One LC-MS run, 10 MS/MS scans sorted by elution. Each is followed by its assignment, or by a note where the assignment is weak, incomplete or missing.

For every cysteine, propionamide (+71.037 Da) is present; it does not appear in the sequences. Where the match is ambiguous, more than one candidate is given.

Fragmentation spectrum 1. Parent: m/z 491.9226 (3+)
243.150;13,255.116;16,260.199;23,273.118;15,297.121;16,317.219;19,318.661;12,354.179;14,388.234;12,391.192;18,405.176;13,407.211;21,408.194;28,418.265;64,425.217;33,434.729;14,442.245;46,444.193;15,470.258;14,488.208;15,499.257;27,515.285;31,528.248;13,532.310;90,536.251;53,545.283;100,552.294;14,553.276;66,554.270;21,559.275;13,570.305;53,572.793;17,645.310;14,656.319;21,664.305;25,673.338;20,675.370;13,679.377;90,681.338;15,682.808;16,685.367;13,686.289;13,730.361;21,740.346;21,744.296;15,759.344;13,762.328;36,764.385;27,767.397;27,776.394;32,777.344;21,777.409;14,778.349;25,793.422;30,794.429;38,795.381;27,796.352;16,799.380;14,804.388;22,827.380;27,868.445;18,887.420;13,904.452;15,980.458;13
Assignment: (-18.01)-EANKQQNFNTGIK
How sure: 70%
Lower-ranked matches: something unlisted - 30%
Observed mass: 1472.746 Da
Peak labels:
243.150;13 [?],255.116;16 [?],260.199;23 [y2],273.118;15 [?],297.121;16 [b3],317.219;19 [y3],318.661;12 [?],354.179;14 [?],388.234;12 [?],391.192;18 [?],405.176;13 [?],407.211;21 [b4-H2O],408.194;28 [b4-NH3],418.265;64 [y4],425.217;33 [b4],434.729;14 [?],442.245;46 [int(ANKQ)],444.193;15 [?],470.258;14 [?],488.208;15 [?],499.257;27 [?],515.285;31 [y5-NH3],528.248;13 [?],532.310;90 [y5],536.251;53 [b5-NH3],545.283;100 [?],552.294;14 [?],553.276;66 [b5],554.270;21 [?],559.275;13 [?],570.305;53 [?],572.793;17 [?],645.310;14 [?],656.319;21 [?],664.305;25 [b6-NH3],673.338;20 [y12-NH3 2+],675.370;13 [?],679.377;90 [y6],681.338;15 [b6],682.808;16 [?],685.367;13 [?],686.289;13 [?],730.361;21 [?],740.346;21 [?],744.296;15 [?],759.344;13 [?],762.328;36 [?],764.385;27 [?],767.397;27 [?],776.394;32 [y7-NH3],777.344;21 [?],777.409;14 [?],778.349;25 [b7-NH3],793.422;30 [y7],794.429;38 [?],795.381;27 [b7],796.352;16 [?],799.380;14 [?],804.388;22 [?],827.380;27 [?],868.445;18 [?],887.420;13 [?],904.452;15 [y8-NH3],980.458;13 [?]

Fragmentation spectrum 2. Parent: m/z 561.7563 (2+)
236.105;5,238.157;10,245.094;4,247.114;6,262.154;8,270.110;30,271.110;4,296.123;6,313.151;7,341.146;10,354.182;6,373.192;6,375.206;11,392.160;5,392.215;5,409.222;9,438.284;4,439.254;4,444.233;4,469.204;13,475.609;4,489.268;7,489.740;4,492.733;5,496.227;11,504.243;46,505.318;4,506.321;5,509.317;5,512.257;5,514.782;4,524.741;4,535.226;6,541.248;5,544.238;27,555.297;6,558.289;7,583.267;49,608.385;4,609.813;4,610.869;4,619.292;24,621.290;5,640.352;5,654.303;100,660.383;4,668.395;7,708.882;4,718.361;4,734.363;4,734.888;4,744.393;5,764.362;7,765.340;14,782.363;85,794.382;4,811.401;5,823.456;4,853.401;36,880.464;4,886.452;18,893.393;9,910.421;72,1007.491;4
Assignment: DPGAQACFSR
How sure: 99%
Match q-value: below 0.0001
Source protein: Guanine nucleotide-binding protein G(z) subunit alpha (GNAZ, P19086)
Observed mass: 1121.498 Da
Specificity: one end was not made by the enzyme
Order taken from the database: S9-R10
Peak labels:
236.105;5 [?],238.157;10 [?],245.094;4 [?],247.114;6 [?],262.154;8 [y2],270.110;30 [b3],271.110;4 [?],296.123;6 [?],313.151;7 [a4],341.146;10 [b4],354.182;6 [?],373.192;6 [?],375.206;11 [?],392.160;5 [?],392.215;5 [?],409.222;9 [y3],438.284;4 [?],439.254;4 [?],444.233;4 [?],469.204;13 [b5],475.609;4 [?],489.268;7 [?],489.740;4 [?],492.733;5 [?],496.227;11 [?],504.243;46 [y9 2+],505.318;4 [?],506.321;5 [?],509.317;5 [?],512.257;5 [?],514.782;4 [?],524.741;4 [?],535.226;6 [?],541.248;5 [?],544.238;27 [?],555.297;6 [?],558.289;7 [?],583.267;49 [y4],608.385;4 [?],609.813;4 [?],610.869;4 [?],619.292;24 [?],621.290;5 [?],640.352;5 [?],654.303;100 [y5],660.383;4 [?],668.395;7 [?],708.882;4 [?],718.361;4 [?],734.363;4 [?],734.888;4 [?],744.393;5 [?],764.362;7 [y6-H2O],765.340;14 [y6-NH3],782.363;85 [y6],794.382;4 [?],811.401;5 [?],823.456;4 [?],853.401;36 [y7],880.464;4 [?],886.452;18 [?],893.393;9 [y8-NH3],910.421;72 [y8],1007.491;4 [y9]

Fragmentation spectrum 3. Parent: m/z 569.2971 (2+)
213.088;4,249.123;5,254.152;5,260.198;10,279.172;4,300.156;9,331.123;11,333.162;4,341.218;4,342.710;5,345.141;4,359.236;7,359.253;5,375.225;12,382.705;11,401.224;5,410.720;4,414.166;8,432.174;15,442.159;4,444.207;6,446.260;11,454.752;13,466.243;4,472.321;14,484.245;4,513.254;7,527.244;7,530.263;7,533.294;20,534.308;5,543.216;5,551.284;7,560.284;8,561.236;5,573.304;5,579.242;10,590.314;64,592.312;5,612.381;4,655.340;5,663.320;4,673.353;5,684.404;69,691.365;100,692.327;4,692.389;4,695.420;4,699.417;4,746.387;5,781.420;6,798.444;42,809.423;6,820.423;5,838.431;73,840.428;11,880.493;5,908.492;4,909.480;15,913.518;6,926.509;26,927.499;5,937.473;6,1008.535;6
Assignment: EGIFTGSADIK
How sure: 99%
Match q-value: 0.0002
Source protein: Cytoplasmic dynein 1 heavy chain 1 (DYNC1H1, Q14204)
Observed mass: 1136.580 Da
Specificity: one end was not made by the enzyme
Order taken from the database: G2-I3, I10-K11
Peak labels:
213.088;4 [?],249.123;5 [int(FT)],254.152;5 [?],260.198;10 [y2],279.172;4 [?],300.156;9 [b3],331.123;11 [?],333.162;4 [?],341.218;4 [?],342.710;5 [?],345.141;4 [?],359.236;7 [?],359.253;5 [?],375.225;12 [y3],382.705;11 [?],401.224;5 [?],410.720;4 [y8-H2O 2+],414.166;8 [?],432.174;15 [?],442.159;4 [?],444.207;6 [?],446.260;11 [y4],454.752;13 [?],466.243;4 [?],472.321;14 [?],484.245;4 [?],513.254;7 [?],527.244;7 [?],530.263;7 [b5-H2O],533.294;20 [y5],534.308;5 [?],543.216;5 [?],551.284;7 [?],560.284;8 [p-H2O 2+],561.236;5 [?],573.304;5 [?],579.242;10 [?],590.314;64 [y6],592.312;5 [?],612.381;4 [?],655.340;5 [?],663.320;4 [?],673.353;5 [y7-H2O],684.404;69 [?],691.365;100 [y7],692.327;4 [b7],692.389;4 [?],695.420;4 [?],699.417;4 [?],746.387;5 [?],781.420;6 [?],798.444;42 [?],809.423;6 [?],820.423;5 [y8-H2O],838.431;73 [y8],840.428;11 [?],880.493;5 [?],908.492;4 [?],909.480;15 [?],913.518;6 [?],926.509;26 [?],927.499;5 [?],937.473;6 [?],1008.535;6 [y10]

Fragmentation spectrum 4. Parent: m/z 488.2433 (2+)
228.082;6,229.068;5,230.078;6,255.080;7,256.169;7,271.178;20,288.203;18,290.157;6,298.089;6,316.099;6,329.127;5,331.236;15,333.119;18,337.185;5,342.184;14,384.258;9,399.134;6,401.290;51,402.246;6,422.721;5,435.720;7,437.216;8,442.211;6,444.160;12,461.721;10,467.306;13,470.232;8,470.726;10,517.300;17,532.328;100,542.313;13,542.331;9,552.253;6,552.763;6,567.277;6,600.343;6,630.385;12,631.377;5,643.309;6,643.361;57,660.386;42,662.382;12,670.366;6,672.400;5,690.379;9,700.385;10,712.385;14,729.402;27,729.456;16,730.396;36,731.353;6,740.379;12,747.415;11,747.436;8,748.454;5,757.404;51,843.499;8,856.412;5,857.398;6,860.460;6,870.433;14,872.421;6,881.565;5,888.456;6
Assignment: DMS(-18.01)QMILR
How sure: 60%
Lower-ranked matches: D(-18.01)MSQMILR - 25%
Source protein: Protein-arginine deiminase type-2 (PADI2, Q9Y2J8)
Observed mass: 974.472 Da
Peak labels under the best match:
228.082;6 [?],229.068;5 [b2-H2O],230.078;6 [?],255.080;7 [?],256.169;7 [?],271.178;20 [y2-NH3],288.203;18 [y2],290.157;6 [?],298.089;6 [b3-H2O],316.099;6 [b3],329.127;5 [int(MS(-18.01)Q)],331.236;15 [?],333.119;18 [?],337.185;5 [?],342.184;14 [?],384.258;9 [y3-NH3],399.134;6 [?],401.290;51 [y3],402.246;6 [?],422.721;5 [?],435.720;7 [?],437.216;8 [?],442.211;6 [int(S(-18.01)QMI)],444.160;12 [b4],461.721;10 [?],467.306;13 [?],470.232;8 [?],470.726;10 [?],517.300;17 [?],532.328;100 [y4],542.313;13 [?],542.331;9 [?],552.253;6 [?],552.763;6 [?],567.277;6 [?],600.343;6 [?],630.385;12 [?],631.377;5 [?],643.309;6 [?],643.361;57 [y5-NH3],660.386;42 [y5],662.382;12 [?],670.366;6 [?],672.400;5 [?],690.379;9 [?],700.385;10 [?],712.385;14 [y6-NH3],729.402;27 [y6],729.456;16 [?],730.396;36 [?],731.353;6 [?],740.379;12 [?],747.415;11 [?],747.436;8 [?],748.454;5 [?],757.404;51 [?],843.499;8 [?],856.412;5 [?],857.398;6 [?],860.460;6 [y7],870.433;14 [?],872.421;6 [?],881.565;5 [?],888.456;6 [?]

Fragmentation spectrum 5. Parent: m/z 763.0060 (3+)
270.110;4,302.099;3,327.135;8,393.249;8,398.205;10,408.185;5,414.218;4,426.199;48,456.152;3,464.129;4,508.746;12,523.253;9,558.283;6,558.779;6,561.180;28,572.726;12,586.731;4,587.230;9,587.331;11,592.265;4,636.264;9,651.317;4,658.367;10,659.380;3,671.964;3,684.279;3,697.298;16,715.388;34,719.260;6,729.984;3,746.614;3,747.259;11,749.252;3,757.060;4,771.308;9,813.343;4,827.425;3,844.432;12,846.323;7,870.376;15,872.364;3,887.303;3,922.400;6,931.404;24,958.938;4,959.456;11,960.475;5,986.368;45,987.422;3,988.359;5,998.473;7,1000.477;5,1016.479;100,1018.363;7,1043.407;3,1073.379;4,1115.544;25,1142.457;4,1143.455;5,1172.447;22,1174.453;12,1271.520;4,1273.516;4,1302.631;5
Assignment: VGT(-18.01)GEPCCDWVGDEGAGHFVK
How sure: 55%
Lower-ranked matches: VGTGE(-18.01)PCCDWVGDEGAGHFVK - 30%; something unlisted - 15%
Source protein: 6-phosphogluconate dehydrogenase, decarboxylating (PGD, P52209)
Observed mass: 2285.996 Da
Peak labels under the best match:
270.110;4 [int(T(-18.01)GE)],302.099;3 [int(GDE)],327.135;8 [?],393.249;8 [y3],398.205;10 [a5],408.185;5 [b5-H2O],414.218;4 [?],426.199;48 [b5],456.152;3 [?],464.129;4 [int(CCD)],508.746;12 [y10 2+],523.253;9 [b6],558.283;6 [y11 2+],558.779;6 [?],561.180;28 [int(PCCD)],572.726;12 [?],586.731;4 [?],587.230;9 [?],587.331;11 [y5],592.265;4 [?],636.264;9 [?],651.317;4 [y12 2+],658.367;10 [y6],659.380;3 [?],671.964;3 [?],684.279;3 [?],697.298;16 [b7],715.388;34 [y7],719.260;6 [?],729.984;3 [y20 3+],746.614;3 [?],747.259;11 [int(PCCDW)],749.252;3 [?],757.060;4 [?],771.308;9 [?],813.343;4 [?],827.425;3 [?],844.432;12 [y8],846.323;7 [int(PCCDWV)],870.376;15 [?],872.364;3 [?],887.303;3 [?],922.400;6 [y16-H2O 2+],931.404;24 [y16 2+],958.938;4 [?],959.456;11 [y9],960.475;5 [?],986.368;45 [b9],987.422;3 [?],988.359;5 [?],998.473;7 [y10-H2O],1000.477;5 [?],1016.479;100 [y10],1018.363;7 [?],1043.407;3 [?],1073.379;4 [?],1115.544;25 [y11],1142.457;4 [?],1143.455;5 [?],1172.447;22 [b10],1174.453;12 [?],1271.520;4 [b11],1273.516;4 [?],1302.631;5 [?]

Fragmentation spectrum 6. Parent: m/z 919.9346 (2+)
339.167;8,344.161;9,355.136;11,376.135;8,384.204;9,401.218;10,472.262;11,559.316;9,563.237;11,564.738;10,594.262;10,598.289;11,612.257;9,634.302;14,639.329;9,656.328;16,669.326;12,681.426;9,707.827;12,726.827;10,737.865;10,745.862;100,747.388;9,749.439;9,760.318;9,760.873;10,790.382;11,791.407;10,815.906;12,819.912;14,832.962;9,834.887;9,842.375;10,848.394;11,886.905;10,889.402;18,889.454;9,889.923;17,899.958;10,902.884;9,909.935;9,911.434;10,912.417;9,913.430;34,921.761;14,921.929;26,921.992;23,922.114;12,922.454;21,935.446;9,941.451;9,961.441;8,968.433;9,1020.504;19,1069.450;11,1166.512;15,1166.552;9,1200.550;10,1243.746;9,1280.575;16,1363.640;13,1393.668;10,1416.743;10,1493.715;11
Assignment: SSSSPPIDAASAEPYGFR
How sure: 60%
Lower-ranked matches: something unlisted - 40%
Observed mass: 1837.855 Da
Peak labels:
339.167;8 [?],344.161;9 [?],355.136;11 [?],376.135;8 [?],384.204;9 [?],401.218;10 [?],472.262;11 [?],559.316;9 [?],563.237;11 [?],564.738;10 [?],594.262;10 [?],598.289;11 [?],612.257;9 [?],634.302;14 [?],639.329;9 [y5],656.328;16 [b7],669.326;12 [?],681.426;9 [?],707.827;12 [?],726.827;10 [?],737.865;10 [?],745.862;100 [y14 2+],747.388;9 [?],749.439;9 [?],760.318;9 [?],760.873;10 [?],790.382;11 [?],791.407;10 [?],815.906;12 [?],819.912;14 [?],832.962;9 [?],834.887;9 [?],842.375;10 [b9],848.394;11 [?],886.905;10 [?],889.402;18 [?],889.454;9 [?],889.923;17 [?],899.958;10 [?],902.884;9 [?],909.935;9 [?],911.434;10 [p-NH3 2+],912.417;9 [?],913.430;34 [b10],921.761;14 [?],921.929;26 [?],921.992;23 [?],922.114;12 [?],922.454;21 [?],935.446;9 [?],941.451;9 [?],961.441;8 [?],968.433;9 [?],1020.504;19 [?],1069.450;11 [?],1166.512;15 [y11-NH3],1166.552;9 [?],1200.550;10 [b13],1243.746;9 [?],1280.575;16 [?],1363.640;13 [?],1393.668;10 [y13],1416.743;10 [?],1493.715;11 [?]

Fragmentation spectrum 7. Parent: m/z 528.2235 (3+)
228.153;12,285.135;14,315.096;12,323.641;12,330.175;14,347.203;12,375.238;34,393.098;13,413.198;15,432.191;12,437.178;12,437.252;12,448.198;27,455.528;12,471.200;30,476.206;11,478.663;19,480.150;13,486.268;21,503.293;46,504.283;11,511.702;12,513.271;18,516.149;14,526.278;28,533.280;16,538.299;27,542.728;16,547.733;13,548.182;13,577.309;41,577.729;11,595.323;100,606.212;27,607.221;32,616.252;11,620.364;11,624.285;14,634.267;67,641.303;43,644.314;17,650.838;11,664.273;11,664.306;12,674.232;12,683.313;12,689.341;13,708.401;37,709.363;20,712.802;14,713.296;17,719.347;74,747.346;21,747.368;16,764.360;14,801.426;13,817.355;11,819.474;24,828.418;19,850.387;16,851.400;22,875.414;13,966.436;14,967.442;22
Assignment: ASPDLVPMGEWTAR and an iron(III) ion in place of three protons (+52.911 Da), position not fixed by the fragments
How sure: 40%
Lower-ranked matches: something unlisted - 60%
Observed mass: 1581.649 Da
Peak labels:
228.153;12 [?],285.135;14 [?],315.096;12 [?],323.641;12 [?],330.175;14 [y3-NH3],347.203;12 [y3],375.238;34 [?],393.098;13 [?],413.198;15 [?],432.191;12 [?],437.178;12 [?],437.252;12 [?],448.198;27 [?],455.528;12 [?],471.200;30 [?],476.206;11 [?],478.663;19 [?],480.150;13 [?],486.268;21 [?],503.293;46 [?],504.283;11 [?],511.702;12 [?],513.271;18 [?],516.149;14 [?],526.278;28 [?],533.280;16 [y4],538.299;27 [?],542.728;16 [?],547.733;13 [?],548.182;13 [?],577.309;41 [?],577.729;11 [?],595.323;100 [?],606.212;27 [?],607.221;32 [?],616.252;11 [?],620.364;11 [?],624.285;14 [?],634.267;67 [?],641.303;43 [?],644.314;17 [y5-H2O],650.838;11 [?],664.273;11 [y11 2+],664.306;12 [?],674.232;12 [?],683.313;12 [?],689.341;13 [?],708.401;37 [?],709.363;20 [?],712.802;14 [y12 2+],713.296;17 [?],719.347;74 [y6],747.346;21 [?],747.368;16 [?],764.360;14 [?],801.426;13 [?],817.355;11 [?],819.474;24 [?],828.418;19 [?],850.387;16 [y7],851.400;22 [?],875.414;13 [?],966.436;14 [?],967.442;22 [?]

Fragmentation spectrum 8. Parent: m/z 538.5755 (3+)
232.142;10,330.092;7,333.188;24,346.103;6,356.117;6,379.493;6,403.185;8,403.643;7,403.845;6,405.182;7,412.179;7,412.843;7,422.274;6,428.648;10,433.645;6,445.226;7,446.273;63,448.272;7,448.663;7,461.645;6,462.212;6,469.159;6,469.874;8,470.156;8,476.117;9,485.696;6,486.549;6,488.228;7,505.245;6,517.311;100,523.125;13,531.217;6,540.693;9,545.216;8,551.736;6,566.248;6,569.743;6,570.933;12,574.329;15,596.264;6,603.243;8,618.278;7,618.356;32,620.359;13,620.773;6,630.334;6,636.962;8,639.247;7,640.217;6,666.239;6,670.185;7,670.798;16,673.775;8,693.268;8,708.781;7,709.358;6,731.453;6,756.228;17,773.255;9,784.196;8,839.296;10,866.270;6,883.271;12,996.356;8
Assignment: VDFPQDQLTALTGR plus an iron(III) ion in place of three protons (+52.911 Da), site not determined
How sure: 40%
Lower-ranked matches: something unlisted - 60%
Observed mass: 1612.705 Da
Peak labels:
232.142;10 [y2],330.092;7 [?],333.188;24 [y3],346.103;6 [?],356.117;6 [?],379.493;6 [?],403.185;8 [?],403.643;7 [?],403.845;6 [?],405.182;7 [?],412.179;7 [?],412.843;7 [?],422.274;6 [?],428.648;10 [?],433.645;6 [?],445.226;7 [?],446.273;63 [y4],448.272;7 [?],448.663;7 [?],461.645;6 [?],462.212;6 [?],469.159;6 [?],469.874;8 [?],470.156;8 [?],476.117;9 [?],485.696;6 [?],486.549;6 [?],488.228;7 [?],505.245;6 [?],517.311;100 [y5],523.125;13 [?],531.217;6 [?],540.693;9 [?],545.216;8 [?],551.736;6 [?],566.248;6 [?],569.743;6 [y10-NH3 2+],570.933;12 [?],574.329;15 [?],596.264;6 [?],603.243;8 [?],618.278;7 [?],618.356;32 [y6],620.359;13 [?],620.773;6 [?],630.334;6 [?],636.962;8 [?],639.247;7 [?],640.217;6 [?],666.239;6 [?],670.185;7 [?],670.798;16 [?],673.775;8 [?],693.268;8 [?],708.781;7 [?],709.358;6 [?],731.453;6 [y7],756.228;17 [?],773.255;9 [?],784.196;8 [?],839.296;10 [?],866.270;6 [?],883.271;12 [b7],996.356;8 [b8]

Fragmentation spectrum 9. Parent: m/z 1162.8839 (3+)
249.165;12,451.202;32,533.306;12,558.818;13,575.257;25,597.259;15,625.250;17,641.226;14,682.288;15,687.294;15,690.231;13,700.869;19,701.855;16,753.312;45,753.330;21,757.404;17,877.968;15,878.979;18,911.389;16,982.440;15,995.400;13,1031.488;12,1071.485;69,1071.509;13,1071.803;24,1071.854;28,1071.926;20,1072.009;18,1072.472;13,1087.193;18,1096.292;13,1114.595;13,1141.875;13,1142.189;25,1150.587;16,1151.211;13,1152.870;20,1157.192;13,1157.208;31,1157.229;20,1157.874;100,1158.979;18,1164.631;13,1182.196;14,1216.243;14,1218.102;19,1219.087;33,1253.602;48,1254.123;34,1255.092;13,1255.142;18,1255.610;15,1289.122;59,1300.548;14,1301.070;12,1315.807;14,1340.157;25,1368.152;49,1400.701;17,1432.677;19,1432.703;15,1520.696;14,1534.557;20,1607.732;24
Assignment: IYCCGAGVAADAEMTTRMVASKMELHALSTGR via the M+1 peak
How sure: 85%
Lower-ranked matches: something unlisted - 15%
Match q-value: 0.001
Source protein: Proteasome subunit beta type-10 (PSMB10, P40306)
Observed mass: 3485.630 Da (M+1 peak)
Order taken from the database: I1-C3, G5-A6, G7-V8, D11-V19, A20-A27, L28-R32
Peak labels:
249.165;12 [?],451.202;32 [b3],533.306;12 [y5],558.818;13 [?],575.257;25 [?],597.259;15 [?],625.250;17 [b4],641.226;14 [?],682.288;15 [?],687.294;15 [?],690.231;13 [?],700.869;19 [y13 2+],701.855;16 [?],753.312;45 [b6],753.330;21 [?],757.404;17 [?],877.968;15 [?],878.979;18 [?],911.389;16 [?],982.440;15 [?],995.400;13 [?],1031.488;12 [?],1071.485;69 [?],1071.509;13 [?],1071.803;24 [?],1071.854;28 [?],1071.926;20 [?],1072.009;18 [?],1072.472;13 [?],1087.193;18 [?],1096.292;13 [?],1114.595;13 [?],1141.875;13 [?],1142.189;25 [?],1150.587;16 [?],1151.211;13 [?],1152.870;20 [?],1157.192;13 [?],1157.208;31 [?],1157.229;20 [?],1157.874;100 [?],1158.979;18 [?],1164.631;13 [?],1182.196;14 [?],1216.243;14 [?],1218.102;19 [y22 2+],1219.087;33 [?],1253.602;48 [y23 2+],1254.123;34 [?],1255.092;13 [?],1255.142;18 [?],1255.610;15 [?],1289.122;59 [y24 2+],1300.548;14 [?],1301.070;12 [?],1315.807;14 [?],1340.157;25 [?],1368.152;49 [?],1400.701;17 [?],1432.677;19 [b26-H2O 2+],1432.703;15 [?],1520.696;14 [?],1534.557;20 [?],1607.732;24 [?]

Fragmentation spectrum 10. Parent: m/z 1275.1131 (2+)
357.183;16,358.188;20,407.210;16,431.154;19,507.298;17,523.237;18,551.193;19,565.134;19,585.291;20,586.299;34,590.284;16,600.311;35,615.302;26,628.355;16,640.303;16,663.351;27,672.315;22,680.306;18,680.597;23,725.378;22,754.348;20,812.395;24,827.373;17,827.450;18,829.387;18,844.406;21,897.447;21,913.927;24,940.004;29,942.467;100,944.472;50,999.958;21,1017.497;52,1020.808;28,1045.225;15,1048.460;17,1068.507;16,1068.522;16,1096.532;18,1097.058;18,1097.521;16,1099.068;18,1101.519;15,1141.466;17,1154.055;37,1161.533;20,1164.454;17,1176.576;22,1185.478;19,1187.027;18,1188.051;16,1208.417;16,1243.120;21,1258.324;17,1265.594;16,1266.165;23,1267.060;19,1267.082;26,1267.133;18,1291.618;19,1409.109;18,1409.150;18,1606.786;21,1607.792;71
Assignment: none found
Observed mass: 2548.212 Da

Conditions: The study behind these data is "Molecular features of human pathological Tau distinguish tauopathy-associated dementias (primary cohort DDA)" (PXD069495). Taxon: Homo sapiens. Pathological Tau was isolated from post-mortem brains of people with different tauopathies (Alzheimer disease, familial AD, chronic traumatic encephalopathy, corticobasal degeneration, Pick's disease, progressive supranuclear palsy, dementia with Lewy bodies) and healthy controls to map disease-specific post-translational modifications. This subset holds data-dependent acquisition runs of sarkosyl-insoluble Tau fractions from Alzheimer disease and chronic traumatic encephalopathy cases. Conditions of this sample: material: cerebral cortex; clinical group: Alzheimer disease; extract: sarkosyl-insoluble fraction. The peptides result from digestion with trypsin. The peptides were measured on timsTOF Pro.